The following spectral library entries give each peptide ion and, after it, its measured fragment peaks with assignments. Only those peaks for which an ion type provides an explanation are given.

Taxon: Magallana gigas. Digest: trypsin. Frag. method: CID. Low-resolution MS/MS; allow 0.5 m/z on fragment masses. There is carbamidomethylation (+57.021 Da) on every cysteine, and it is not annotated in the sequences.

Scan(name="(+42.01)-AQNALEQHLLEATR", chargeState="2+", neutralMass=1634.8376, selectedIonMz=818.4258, ions=[(347.2, 29, "y3"), (356.2, 33, "b3"), (357.2, 7, "b3 iso1"), (410.2, 6, "b4-NH3"), (427.2, 99, "b4"), (428.2, 20, "b4 iso1"), (458.3, 6, "y4-H2O"), (476.1, 50, "y4"), (477.3, 12, "y4 iso1"), (589.4, 68, "y5"), (590.4, 12, "y5 iso1"), (605.4, 13, "y10++"), (641.0, 19, "y11++"), (669.3, 9, "b6"), (697.8, 24, "y12++"), (702.4, 50, "y6"), (703.4, 13, "y6 iso1"), (761.8, 12, "y13++"), (809.2, 41, "precursor-H2O++"), (839.5, 78, "y7"), (840.5, 27, "y7 iso1"), (906.4, 7, "a8"), (934.4, 29, "b8"), (935.5, 13, "b8 iso1"), (950.5, 13, "y8-NH3"), (967.5, 75, "y8"), (968.5, 33, "y8 iso1"), (1047.4, 42, "b9"), (1048.5, 20, "b9 iso1"), (1078.4, 8, "y9-H2O"), (1079.4, 9, "y9-NH3"), (1096.5, 100, "y9"), (1097.5, 40, "y9 iso1"), (1160.5, 36, "b10"), (1161.5, 16, "b10 iso1"), (1209.6, 61, "y10"), (1210.6, 33, "y10 iso1"), (1280.7, 13, "y11"), (1281.7, 8, "y11 iso1"), (1289.6, 32, "b11"), (1290.6, 17, "b11 iso1"), (1360.6, 11, "b12"), (1361.6, 7, "b12 iso1"), (1394.7, 9, "y12"), (1395.6, 7, "y12 iso1")])
Assignment confidence: confident

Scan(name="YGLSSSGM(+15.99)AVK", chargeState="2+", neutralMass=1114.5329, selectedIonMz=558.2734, ions=[(221.1, 16, "b2"), (246.2, 10, "y2"), (334.3, 16, "b3"), (403.2, 12, "b4-H2O"), (421.3, 12, "b4"), (448.4, 20, "y9++"), (508.3, 8, "b5"), (521.3, 18, "y5"), (549.5, 100, "precursor-H2O++"), (608.3, 24, "y6"), (609.3, 6, "y6 iso1"), (695.4, 45, "y7"), (696.3, 14, "y7 iso1"), (782.4, 80, "y8"), (783.4, 29, "y8 iso1"), (895.5, 13, "y9"), (952.5, 13, "y10"), (969.5, 11, "b10"), (970.5, 7, "b10 iso1")])
Assignment confidence: confident

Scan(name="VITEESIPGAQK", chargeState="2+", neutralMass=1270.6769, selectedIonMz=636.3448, ions=[(286.2, 4, "a3"), (346.3, 3, "y3"), (500.3, 100, "y5"), (501.3, 17, "y5 iso1"), (530.4, 27, "y10++"), (572.3, 7, "b5"), (613.4, 12, "y6"), (627.2, 61, "precursor-H2O++"), (641.3, 4, "b6-H2O"), (659.3, 6, "b6"), (700.4, 16, "y7"), (701.3, 4, "y7 iso1"), (754.4, 35, "b7-H2O"), (755.4, 11, "b7-H2O iso1"), (772.4, 23, "b7"), (773.5, 8, "b7 iso1"), (829.4, 11, "y8"), (830.5, 3, "y8 iso1"), (958.5, 7, "y9"), (1059.5, 24, "y10"), (1060.5, 10, "y10 iso1")])
Assignment confidence: confident